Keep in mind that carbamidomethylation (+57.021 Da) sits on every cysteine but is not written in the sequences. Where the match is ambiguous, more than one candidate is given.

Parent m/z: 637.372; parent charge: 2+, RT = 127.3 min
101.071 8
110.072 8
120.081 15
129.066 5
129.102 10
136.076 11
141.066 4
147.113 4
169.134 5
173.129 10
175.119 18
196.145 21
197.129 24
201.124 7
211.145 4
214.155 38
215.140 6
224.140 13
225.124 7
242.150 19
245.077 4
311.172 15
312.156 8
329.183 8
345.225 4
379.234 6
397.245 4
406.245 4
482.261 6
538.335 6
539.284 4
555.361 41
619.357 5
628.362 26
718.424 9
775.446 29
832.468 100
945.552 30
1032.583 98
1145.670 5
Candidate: QLSLGGYPLAVR (prob. 90%)
Molecular formula: C58H96N16O16
Intensity explained: 81%
Backbone bonds with an ion: 9 of 11
From protein: Uridylate-specific endoribonuclease (ENDOU, P21128)
Protein's organism: Homo sapiens
Stretches of unproven order: P8-L9, A10-V11
Fragment ions:
101.071 8 a1
110.072 8 ?
120.081 15 ?
129.066 5 ?
129.102 10 ?
136.076 11 imm. Y
141.066 4 ?
147.113 4 ?
169.134 5 ?
173.129 10 internal LS-28
175.119 18 y1
196.145 21 ?
197.129 24 ?
201.124 7 internal LS
211.145 4 internal PL
214.155 38 a2
215.140 6 ?
224.140 13 b2-18
225.124 7 b2-17
242.150 19 b2
245.077 4 ?
311.172 15 b3-18
312.156 8 b3-17
329.183 8 b3
345.225 4 y3
379.234 6 ?
397.245 4 ?
406.245 4 ?
482.261 6 b5-17
538.335 6 y5-17
539.284 4 b6-17
555.361 41 y5
619.357 5 ?
628.362 26 p-18(2+)
718.424 9 y6
775.446 29 y7
832.468 100 y8
945.552 30 y9
1032.583 98 y10
1145.670 5 y11

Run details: Origin (species): Homo sapiens. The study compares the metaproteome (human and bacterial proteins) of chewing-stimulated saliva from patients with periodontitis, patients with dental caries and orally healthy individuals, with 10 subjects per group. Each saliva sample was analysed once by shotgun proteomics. Experimental condition: material: stimulated saliva; extract: LysC and trypsin digest; method: nano-LC C18 reversed phase, Q Exactive HF, top12 DDA HCD. Peptides were fragmented with HCD.